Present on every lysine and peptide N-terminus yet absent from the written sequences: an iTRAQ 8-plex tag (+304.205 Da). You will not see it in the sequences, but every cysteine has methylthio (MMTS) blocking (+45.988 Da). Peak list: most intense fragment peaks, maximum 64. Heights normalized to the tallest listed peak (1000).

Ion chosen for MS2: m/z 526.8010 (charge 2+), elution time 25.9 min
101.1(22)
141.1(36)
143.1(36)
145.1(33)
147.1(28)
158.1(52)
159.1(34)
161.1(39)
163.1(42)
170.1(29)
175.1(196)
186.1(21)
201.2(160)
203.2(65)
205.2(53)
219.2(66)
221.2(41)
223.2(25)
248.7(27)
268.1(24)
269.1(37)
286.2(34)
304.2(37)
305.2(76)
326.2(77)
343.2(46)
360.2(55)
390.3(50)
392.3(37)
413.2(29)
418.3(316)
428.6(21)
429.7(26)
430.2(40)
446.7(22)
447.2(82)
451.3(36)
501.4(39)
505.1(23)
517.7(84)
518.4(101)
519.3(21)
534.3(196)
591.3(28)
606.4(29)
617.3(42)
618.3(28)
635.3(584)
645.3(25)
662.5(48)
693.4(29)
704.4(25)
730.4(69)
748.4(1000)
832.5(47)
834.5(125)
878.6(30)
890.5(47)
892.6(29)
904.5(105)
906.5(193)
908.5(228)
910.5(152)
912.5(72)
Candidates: {"ITSSGQR": "fairly high"}
Modified residues: only the fixed ones; Error: -5.2 ppm; Observed mass: 1051.587 Da
Explained peaks: 175.1 [y1+] | 360.2 [y3+] | 447.2 [y4+] | 534.3 [y5+] | 635.3 [y6+] | 418.3 [b1+] | 606.4 [b3+] | 693.4 [b4+] | 878.6 [b6+] | 158.1 [y1-NH3+] | 286.2 [y2-NH3+] | 343.2 [y3-NH3+] | 430.2 [y4-NH3+] | 617.3 [y6-H2O+] | 501.4 [b2-H2O+] | 390.3 [a1+] | 517.7 [p-H2O++]

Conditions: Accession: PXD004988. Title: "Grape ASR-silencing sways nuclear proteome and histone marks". Sample source (organism): Vitis vinifera. The study examines how RNAi knockdown of the grape ASR gene VvMSA affects the nuclear proteome of embryogenic cells. Nuclear proteins from wild-type and VvMSA-RNAi cells, four biological replicates each, were split into three sequential extraction fractions. Each fraction set was compared by iTRAQ 8-plex after SCX peptide fractionation. The sample: strain: 41B embryogenic cell line; material: nuclei of embryogenic suspension cells; medium: half-strength MS medium with glycerol, maltose and naphthoxyacetic acid; extract: NaCl fraction (nucleosolic proteins); itraq mix: wild type (4 channels) and VvMSA-RNAi (4 channels). For digestion, trypsin was used. The experiment used LTQ Orbitrap Velos as its mass spectrometer. Fragment masses are of low resolution, good to about 0.5 m/z.